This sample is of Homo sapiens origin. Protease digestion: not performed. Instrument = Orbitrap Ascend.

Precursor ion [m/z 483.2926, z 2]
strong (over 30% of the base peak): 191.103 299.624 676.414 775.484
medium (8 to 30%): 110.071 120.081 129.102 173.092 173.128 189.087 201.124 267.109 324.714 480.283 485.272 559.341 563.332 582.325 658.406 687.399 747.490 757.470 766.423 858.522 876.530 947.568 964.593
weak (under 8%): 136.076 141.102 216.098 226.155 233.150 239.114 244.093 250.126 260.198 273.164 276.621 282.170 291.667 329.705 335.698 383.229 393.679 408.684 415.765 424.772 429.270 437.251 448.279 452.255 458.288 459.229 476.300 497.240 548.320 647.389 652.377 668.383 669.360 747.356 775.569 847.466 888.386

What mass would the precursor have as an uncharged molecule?
964.571 Da, from (m/z − 1.00728) × 2.

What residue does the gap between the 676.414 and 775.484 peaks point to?
A difference of 99.070 is observed; it matches valine (V), residue mass 99.068.

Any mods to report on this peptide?
No reportable modification.

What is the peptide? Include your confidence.
KPLHSLVTA [firm]

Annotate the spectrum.
* 775.484 = b7
* 676.414 = b6
* 191.103 = y2
* 747.490 = a7
* 876.530 = b8
* 858.522 = b8-H2O
* 110.071 = immonium H
* 173.128 = int(SL-CO)
* 173.092 = y2-H2O
* 757.470 = b7-H2O
* 563.332 = b5
* 658.406 = b6-H2O
* 201.124 = int(SL)
* 329.705 = b6-H2O^2+
* 647.389 = int(PLHSLV)
* 282.170 = b5^2+
* 476.300 = b4
* 273.164 = b5-H2O^2+
* 548.320 = int(PLHSL)
* 458.288 = b4-H2O
* 437.251 = int(HSLV)
* 226.155 = b2

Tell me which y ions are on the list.
y2.

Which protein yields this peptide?
Reticulophagy regulator 2 (RETREG2, Q8NC44), residues 78 to 86.

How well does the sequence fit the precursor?
Calculated m/z 483.2926 implies an error of +0.1 ppm.

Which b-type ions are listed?
b2, b4, b5, b6, b7 and b8.